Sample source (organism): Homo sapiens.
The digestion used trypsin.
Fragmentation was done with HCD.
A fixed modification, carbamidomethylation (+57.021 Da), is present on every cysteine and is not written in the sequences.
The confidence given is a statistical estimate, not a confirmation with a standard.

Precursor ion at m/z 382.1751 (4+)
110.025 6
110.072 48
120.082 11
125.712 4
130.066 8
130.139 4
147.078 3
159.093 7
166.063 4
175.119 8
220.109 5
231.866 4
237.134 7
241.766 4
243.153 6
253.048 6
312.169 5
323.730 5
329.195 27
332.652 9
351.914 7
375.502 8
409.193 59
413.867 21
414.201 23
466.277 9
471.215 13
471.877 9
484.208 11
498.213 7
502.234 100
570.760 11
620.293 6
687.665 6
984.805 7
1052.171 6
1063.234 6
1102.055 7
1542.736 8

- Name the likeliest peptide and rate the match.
  NGDVHWGN[+0.9840]CRPGR (99%)

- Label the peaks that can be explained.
  502.234 → y8^2
409.193 → y7^2
110.072 → H immonium
329.195 → y3
414.201 → y10^3 13C
413.867 → y10^3
471.215 → y12^3
570.760 → y9^2
175.119 → y1
237.134 → int(VH)
159.093 → W immonium
620.293 → y10^2
243.153 → y4^2
312.169 → y3-NH3

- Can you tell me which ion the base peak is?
  The peak at m/z 502.234 is y8^2: the last 8 residues (WGNCRPGR), charge 2+.

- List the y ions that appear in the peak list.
  y1, y3, y4, y7, y8, y9, y10 and y12.

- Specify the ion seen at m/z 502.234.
  Assignment for m/z 502.234: y8^2, i.e. the last 8 residues (WGNCRPGR), charge 2+.